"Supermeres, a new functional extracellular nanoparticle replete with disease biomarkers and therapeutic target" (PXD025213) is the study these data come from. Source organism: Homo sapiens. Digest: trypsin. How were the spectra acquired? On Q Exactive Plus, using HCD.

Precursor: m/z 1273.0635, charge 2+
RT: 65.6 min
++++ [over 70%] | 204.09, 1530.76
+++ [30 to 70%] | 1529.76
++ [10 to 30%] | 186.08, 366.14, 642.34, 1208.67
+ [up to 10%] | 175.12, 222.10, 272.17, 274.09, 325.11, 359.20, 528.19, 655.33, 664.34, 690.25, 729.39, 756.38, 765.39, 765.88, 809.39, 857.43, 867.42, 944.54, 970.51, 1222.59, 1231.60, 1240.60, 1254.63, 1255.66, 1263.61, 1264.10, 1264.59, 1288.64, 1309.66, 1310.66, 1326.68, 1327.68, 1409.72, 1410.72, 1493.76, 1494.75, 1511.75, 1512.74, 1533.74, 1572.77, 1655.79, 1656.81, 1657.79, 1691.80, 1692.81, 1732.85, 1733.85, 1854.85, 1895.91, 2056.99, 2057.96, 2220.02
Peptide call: LEN[+1216.4229]ITNPWSPR at M+2 (0.90)
Formula: C105H167N19O53 | Calculated mass: 2542.0957 Da | Share of listed intensity explained: 77% | Precursor neutral mass: 2544.112 Da (M+2 peak)
Fragment matches:
ion	m/z
y1	175.12
ox HexNAc-H2O	186.08
ox HexNAc	204.09
y2	272.17
y3	359.20
ox HexHexNAc	366.14
ox Hex2HexNAc	528.19
y5	642.34
y6	756.38
y7	857.43
y8	970.51
Y0	1326.68
Y0+i	1327.68
Y1	1529.76
Y1+i	1530.76
Y2	1732.85
Y2+i	1733.85